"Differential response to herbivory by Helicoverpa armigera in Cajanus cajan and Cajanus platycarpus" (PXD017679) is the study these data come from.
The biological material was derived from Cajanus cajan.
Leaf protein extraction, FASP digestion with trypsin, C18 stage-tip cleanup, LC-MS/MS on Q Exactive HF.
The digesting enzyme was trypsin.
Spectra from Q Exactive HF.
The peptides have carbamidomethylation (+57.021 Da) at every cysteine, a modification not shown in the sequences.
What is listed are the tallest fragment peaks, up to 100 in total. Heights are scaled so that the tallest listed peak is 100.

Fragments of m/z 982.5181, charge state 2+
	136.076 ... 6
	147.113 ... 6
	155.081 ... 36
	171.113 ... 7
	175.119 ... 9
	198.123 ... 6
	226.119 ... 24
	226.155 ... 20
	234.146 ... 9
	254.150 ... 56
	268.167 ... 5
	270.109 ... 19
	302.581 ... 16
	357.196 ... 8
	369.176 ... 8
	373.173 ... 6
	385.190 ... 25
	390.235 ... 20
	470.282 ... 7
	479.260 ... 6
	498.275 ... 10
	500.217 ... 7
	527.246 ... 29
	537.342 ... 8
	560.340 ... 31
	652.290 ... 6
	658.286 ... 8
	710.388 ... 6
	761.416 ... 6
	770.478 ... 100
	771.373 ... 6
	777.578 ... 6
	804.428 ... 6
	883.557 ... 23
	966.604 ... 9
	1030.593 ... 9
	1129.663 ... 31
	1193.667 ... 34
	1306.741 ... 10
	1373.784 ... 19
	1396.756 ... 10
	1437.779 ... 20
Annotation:
- y1, 147.113
- y2, 234.146
- y4, 390.235
- y6, 560.340
- y8, 770.478
- y9, 883.557
- y10, 1030.593
- y11, 1193.667
- y12, 1306.741
- y13, 1437.779
- b6, 527.246
- b7, 658.286
- b8, 771.373
- y10-CH4SO, 966.604
- y11-CH4SO, 1129.663
- y13-CH4SO, 1373.784
- y13-H2O++, 710.388
- int. PG, 155.081
- int. LG, 171.113
- int. PGV, 254.150
- int. PLG, 268.167
- int. DPG, 270.109
- int. DPGV, 369.176
- int. PGVM, 385.190
- int. PGVMI, 498.275
- int. PLGLGV, 537.342
- immonium Y, 136.076
Peptide: GTDPGVMIYM(+15.99)LPLGLGVSK
Confidence: 0.99
Molecular formula: C88H146N20O26S2 | Theoretical neutral mass: 1963.0159 Da | Explained intensity: 80% | Cleavages seen: 10 of 18 | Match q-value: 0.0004 | Observed mass: 1963.022 Da | Order not fixed by the main ion series: G1-V6, P12-L13, G14-L15, G16-V17